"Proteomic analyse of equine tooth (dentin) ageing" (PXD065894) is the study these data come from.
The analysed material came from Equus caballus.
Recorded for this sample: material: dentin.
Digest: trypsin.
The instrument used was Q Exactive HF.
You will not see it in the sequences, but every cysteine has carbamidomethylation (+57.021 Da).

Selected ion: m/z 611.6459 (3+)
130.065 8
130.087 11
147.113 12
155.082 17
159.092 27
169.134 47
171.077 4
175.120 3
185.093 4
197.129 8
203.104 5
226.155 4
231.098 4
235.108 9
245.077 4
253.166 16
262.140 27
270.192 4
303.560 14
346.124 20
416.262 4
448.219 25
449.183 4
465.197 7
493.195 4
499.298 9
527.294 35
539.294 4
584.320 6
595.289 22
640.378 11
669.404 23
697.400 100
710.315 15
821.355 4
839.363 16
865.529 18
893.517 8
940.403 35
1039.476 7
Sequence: LREQLGPVTQ(deam)DFWDK
Probability: 0.99
Modifications: deamidation on Q10
Calculated monoisotopic mass: 1831.9105 Da
Backbone bonds with an ion: 12 of 14
From protein: Apolipoprotein A-I (APOA1, A0A9L0RR06)
Residues: 83-97
Organism: Equus caballus
Residues whose order the peaks leave open: L1-R2, E3-Q4
Assigned peaks:
130.087	y1-17
147.113	y1
155.082	int. GP
159.092	imm W
169.134	int. PV-28
197.129	int. PV
203.104	int. TQ(deam)-28
231.098	int. TQ(deam)
245.077	int. Q(deam)D
253.166	b2-17
262.140	y2
270.192	b2
346.124	int. TQ(deam)D
448.219	y3
449.183	int. DFW
493.195	int. TQ(deam)DF
499.298	a4
527.294	b4
595.289	y4
640.378	b5
669.404	a6
697.400	b6
710.315	y5
821.355	y6-18
839.363	y6
865.529	a8
893.517	b8
940.403	y7
1039.476	y8